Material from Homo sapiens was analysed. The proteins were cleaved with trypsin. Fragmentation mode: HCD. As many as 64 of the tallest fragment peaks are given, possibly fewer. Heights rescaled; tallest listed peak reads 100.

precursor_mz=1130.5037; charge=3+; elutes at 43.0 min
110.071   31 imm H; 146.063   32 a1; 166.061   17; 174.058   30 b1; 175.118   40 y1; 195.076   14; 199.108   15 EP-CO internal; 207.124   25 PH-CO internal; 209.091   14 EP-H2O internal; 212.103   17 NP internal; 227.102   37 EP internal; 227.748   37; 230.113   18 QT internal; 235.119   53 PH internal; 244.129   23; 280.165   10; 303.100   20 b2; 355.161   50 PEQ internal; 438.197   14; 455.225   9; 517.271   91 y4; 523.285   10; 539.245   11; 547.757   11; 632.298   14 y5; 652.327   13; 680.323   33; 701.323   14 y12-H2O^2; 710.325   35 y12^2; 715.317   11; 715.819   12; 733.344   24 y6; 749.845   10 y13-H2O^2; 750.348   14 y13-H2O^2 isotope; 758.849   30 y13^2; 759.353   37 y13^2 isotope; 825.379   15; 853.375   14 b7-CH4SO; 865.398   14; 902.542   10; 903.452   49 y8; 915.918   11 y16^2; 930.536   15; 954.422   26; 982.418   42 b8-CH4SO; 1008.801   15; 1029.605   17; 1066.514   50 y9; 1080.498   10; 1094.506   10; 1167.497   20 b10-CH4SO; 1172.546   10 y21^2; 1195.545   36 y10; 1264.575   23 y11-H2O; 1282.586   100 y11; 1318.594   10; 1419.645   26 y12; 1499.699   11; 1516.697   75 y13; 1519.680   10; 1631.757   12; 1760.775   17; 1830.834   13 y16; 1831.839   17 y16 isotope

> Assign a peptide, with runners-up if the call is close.
(ac)-MEPEQM(ox)LEGQTQVAENPHSEYGLTDNVER, near certain, 99%

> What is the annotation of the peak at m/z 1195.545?
The peak at m/z 1195.545 is the ion y10, which here means the last 10 residues (EYGLTDNVER), charge 1+.

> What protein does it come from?
Protein dpy-30 homolog (DPY30, Q9C005), residues 1 to 29.

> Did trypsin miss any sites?
None present.

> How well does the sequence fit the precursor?
The calculated m/z equals 1130.5014; accordingly, the error equals +2.0 ppm.